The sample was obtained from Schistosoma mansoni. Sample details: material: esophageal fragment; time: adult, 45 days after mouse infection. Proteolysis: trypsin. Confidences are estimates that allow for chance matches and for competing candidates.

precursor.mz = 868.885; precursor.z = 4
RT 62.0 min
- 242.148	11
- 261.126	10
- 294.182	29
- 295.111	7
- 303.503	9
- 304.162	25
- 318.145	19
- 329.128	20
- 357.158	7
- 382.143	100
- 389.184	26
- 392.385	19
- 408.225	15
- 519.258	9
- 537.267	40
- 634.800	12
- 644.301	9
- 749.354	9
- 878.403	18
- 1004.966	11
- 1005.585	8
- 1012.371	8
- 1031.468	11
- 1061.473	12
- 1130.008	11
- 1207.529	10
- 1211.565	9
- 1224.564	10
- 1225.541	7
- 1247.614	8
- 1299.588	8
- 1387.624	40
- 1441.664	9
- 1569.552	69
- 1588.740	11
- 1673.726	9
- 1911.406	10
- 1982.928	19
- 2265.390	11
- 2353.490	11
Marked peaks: 294.182 y2 | 408.225 y3 | 537.267 y4 | 749.354 y6 | 1224.564 y10 | 1387.624 y11 | 1061.473 y19++ | 1130.008 y20++ | 382.143 b3 | 519.258 y4-H2O | 878.403 y7-H2O | 1207.529 y10-NH3 | 318.145 b3-CH4SO | 242.148 int. IQ | 261.126 int. M[Oxidation]I | 295.111 int. FM[Oxidation] | 389.184 int. M[Oxidation]IQ
Best match: SFM[Oxidation]IQGGDFTNHDGTGGFSIYGDRFPDENFK, probable
Theoretical neutral mass: 3471.5102 Da; Share of listed intensity explained: 54%; Cleavages seen: 9 of 30; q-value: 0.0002; Observed mass: 3471.511 Da